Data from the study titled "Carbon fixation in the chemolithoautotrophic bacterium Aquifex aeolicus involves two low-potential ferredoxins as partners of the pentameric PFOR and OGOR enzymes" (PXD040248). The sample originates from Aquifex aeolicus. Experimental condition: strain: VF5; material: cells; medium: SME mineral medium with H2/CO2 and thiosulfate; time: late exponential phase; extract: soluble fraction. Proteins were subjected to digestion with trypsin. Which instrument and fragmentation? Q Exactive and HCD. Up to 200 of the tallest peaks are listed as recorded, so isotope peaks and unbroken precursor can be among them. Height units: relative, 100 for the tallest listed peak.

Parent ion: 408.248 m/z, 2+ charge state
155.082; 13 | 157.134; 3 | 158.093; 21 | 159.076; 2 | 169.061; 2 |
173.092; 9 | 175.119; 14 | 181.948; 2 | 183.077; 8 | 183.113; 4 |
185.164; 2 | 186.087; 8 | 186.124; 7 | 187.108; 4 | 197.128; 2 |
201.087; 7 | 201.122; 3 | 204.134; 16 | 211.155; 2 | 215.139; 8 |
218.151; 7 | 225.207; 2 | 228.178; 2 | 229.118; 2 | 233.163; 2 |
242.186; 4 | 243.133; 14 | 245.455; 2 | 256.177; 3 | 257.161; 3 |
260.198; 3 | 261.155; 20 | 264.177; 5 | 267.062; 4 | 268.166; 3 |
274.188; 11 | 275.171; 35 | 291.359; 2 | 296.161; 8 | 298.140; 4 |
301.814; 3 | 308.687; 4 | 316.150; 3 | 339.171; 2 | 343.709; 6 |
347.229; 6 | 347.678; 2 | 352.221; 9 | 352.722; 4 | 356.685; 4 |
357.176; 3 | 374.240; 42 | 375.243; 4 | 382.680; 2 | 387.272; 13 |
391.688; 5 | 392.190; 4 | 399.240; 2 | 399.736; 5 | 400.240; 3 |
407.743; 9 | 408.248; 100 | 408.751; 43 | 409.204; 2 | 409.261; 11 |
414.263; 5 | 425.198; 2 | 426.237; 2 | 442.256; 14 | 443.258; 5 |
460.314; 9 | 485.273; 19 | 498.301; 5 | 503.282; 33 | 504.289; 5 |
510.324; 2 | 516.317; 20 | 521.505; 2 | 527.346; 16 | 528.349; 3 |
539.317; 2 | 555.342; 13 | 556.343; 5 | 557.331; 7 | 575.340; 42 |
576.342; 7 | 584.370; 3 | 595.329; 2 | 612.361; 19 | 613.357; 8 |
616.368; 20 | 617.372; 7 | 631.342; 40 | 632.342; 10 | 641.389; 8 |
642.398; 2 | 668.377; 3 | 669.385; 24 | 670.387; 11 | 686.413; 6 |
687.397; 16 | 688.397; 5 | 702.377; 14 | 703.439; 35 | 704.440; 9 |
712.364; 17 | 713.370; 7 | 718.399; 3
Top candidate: RVWIGGK [0.95]
Modifications: none
Molecular formula: C38H62N12O8
Calculated monoisotopic mass: 814.4814 Da
Intensity explained: 36%
Taxon: Aquifex aeolicus
Neutral mass: 814.481 Da
Ions assigned: 186.124 -> y2-H2O, 187.108 -> y2-NH3, 204.134 -> y2, 256.177 -> b2, 261.155 -> y3, 374.240 -> y4, 375.243 -> y4 isotope, 399.240 -> precursor-H2O++, 399.736 -> precursor-NH3++, 400.240 -> precursor-NH3++ isotope, 408.248 -> precursor++, 408.751 -> precursor++ isotope, 414.263 -> a3, 442.256 -> b3, 443.258 -> b3 isotope, 527.346 -> a4, 528.349 -> a4 isotope, 555.342 -> b4, 556.343 -> b4 isotope, 584.370 -> a5, 595.329 -> b5-NH3, 612.361 -> b5, 641.389 -> a6, 642.398 -> a6 isotope, 669.385 -> b6, 670.387 -> b6 isotope
Likely interfering peptide: IKDISIK (2+, m/z 408.76): 242.186 -> b2, 260.198 -> y2, 347.229 -> y3, 460.314 -> y4, 557.331 -> b5, 575.340 -> y5, 703.439 -> y6